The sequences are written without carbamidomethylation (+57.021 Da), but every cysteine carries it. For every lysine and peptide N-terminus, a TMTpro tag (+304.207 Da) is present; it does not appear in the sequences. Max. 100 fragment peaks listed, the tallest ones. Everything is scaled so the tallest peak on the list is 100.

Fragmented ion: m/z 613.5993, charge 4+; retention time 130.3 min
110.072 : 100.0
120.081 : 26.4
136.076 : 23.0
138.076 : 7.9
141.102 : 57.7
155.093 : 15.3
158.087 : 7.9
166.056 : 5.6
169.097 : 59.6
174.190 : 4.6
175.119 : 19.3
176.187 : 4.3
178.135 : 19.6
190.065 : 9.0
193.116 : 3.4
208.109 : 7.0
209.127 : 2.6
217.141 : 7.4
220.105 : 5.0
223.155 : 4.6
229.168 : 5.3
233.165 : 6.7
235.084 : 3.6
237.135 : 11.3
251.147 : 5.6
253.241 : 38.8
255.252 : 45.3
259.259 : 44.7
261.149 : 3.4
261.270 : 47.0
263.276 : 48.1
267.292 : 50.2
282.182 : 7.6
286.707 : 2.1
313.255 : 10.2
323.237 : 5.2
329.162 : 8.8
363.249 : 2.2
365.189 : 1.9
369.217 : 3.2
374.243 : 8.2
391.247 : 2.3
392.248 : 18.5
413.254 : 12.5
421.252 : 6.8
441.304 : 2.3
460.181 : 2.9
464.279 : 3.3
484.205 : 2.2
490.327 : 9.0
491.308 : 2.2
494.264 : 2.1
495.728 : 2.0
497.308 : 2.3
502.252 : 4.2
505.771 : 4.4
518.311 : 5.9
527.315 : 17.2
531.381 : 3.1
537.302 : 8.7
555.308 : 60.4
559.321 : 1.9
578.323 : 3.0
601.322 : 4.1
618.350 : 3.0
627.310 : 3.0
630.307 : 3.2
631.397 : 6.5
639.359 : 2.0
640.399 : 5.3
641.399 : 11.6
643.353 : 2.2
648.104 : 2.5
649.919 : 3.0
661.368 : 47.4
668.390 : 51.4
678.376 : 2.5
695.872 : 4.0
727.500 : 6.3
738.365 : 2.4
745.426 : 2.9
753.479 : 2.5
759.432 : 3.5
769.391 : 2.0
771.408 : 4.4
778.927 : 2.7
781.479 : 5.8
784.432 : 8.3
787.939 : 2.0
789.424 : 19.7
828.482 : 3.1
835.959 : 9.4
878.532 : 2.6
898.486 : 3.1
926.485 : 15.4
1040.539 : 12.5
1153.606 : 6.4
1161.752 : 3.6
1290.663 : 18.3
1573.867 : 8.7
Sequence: SYLLPAIVHINHQPFLER
Match confidence: firm, 99%
Modified residues: only the fixed ones | Precursor mass error: -3.2 ppm | Cleavages seen: 13 of 17 | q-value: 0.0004 | Species: Cricetulus griseus | Termini: one end was not made by the enzyme | Residues whose order the peaks leave open: A6-V8, P14-F15, L16-E17
Peak identities: 110.072 = imm H; 120.081 = imm F; 136.076 = imm Y; 175.119 = y_1; 209.127 = y_3++; 282.182 = internal LPA; 392.248 = b_1; 502.252 = internal HINH; 518.311 = internal PAIVH; 527.315 = a_2; 537.302 = b_2-H2O; 555.308 = b_2; 631.397 = internal PAIVHI; 640.399 = a_3; 643.353 = y_5-H2O; 661.368 = y_5; 668.390 = b_3; 753.479 = a_4; 771.408 = y_6-H2O; 778.927 = y_13-NH3++; 781.479 = b_4; 789.424 = y_6; 835.959 = y_14++; 878.532 = b_5; 926.485 = y_7; 1040.539 = y_8; 1153.606 = y_9; 1290.663 = y_10; 1573.867 = y_13

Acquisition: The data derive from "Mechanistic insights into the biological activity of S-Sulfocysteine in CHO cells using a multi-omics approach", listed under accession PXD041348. This one is from Cricetulus griseus. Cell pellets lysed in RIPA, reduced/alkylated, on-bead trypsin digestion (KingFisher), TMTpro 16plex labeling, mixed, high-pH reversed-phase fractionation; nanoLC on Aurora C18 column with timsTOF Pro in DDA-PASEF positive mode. Conditions of this sample: run type: fraction series; strain: CHO-K1 GS; material: cells; extract: tryptic peptides, high pH reversed-phase fraction; fraction: fraction 4. Proteolysis was carried out with trypsin. For these measurements the instrument was timsTOF Pro.